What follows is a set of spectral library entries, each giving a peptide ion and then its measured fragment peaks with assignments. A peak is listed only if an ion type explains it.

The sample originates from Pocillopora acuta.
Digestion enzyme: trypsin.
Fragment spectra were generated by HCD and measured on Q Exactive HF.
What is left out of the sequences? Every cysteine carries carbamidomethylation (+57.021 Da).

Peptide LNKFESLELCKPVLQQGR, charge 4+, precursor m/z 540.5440
175.119 [36] [y1],
360.197 [17] [y3],
463.283 [9] [y8 2+],
488.261 [19] [y4],
543.302 [13] [y9 2+],
599.838 [10] [y10 2+],
600.338 [14] [y10 2+ isotope],
601.345 [17] [y5],
655.361 [11] [y11-H2O 2+],
655.853 [9] [y11-NH3 2+],
719.370 [18] [b6],
780.434 [12] [y7-NH3],
797.464 [100] [y7]
Match probability: 99%